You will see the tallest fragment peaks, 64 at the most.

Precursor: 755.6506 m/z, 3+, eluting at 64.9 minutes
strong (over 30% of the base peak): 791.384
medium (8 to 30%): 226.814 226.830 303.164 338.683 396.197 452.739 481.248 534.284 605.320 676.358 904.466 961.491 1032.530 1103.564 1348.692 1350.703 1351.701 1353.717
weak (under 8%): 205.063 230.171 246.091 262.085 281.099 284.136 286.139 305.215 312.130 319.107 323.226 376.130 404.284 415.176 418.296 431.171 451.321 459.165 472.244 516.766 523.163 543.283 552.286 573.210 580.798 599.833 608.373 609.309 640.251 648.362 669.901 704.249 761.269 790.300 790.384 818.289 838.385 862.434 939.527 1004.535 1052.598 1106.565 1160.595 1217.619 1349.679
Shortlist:
1. (tmtpro)-NDAADLGAAGGM(ox)GGMGGM(ox)GGMM	unlikely
2. (tmtpro)-NDAADLGAAGGM(ox)GGM(ox)GGMGGMM	unlikely
3. (tmtpro)-NDAADLGAAGGMGGM(ox)GGM(ox)GGMM	unlikely
The doubt is over which residue is modified.
Observed mass: 2263.930 Da
What each peak is (first sequence): 281.099 (y_2) | 534.284 (b_2) | 605.320 (b_3) | 676.358 (b_4) | 791.384 (b_5) | 904.466 (b_6) | 961.491 (b_7) | 1032.530 (b_8) | 1103.564 (b_9) | 1160.595 (b_10) | 1217.619 (b_11) | 648.362 (a_4) | 1004.535 (a_8) | 205.063 (internal-GM(ox)) | 246.091 (internal-GGM) | 262.085 (internal-GGM(ox)) | 286.139 (internal-DLG) | 319.107 (internal-GGM(ox)G) | 305.215 (cleaved tag)

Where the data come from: Protease for the digest: trypsin. What were the spectra measured on? Orbitrap Fusion Lumos.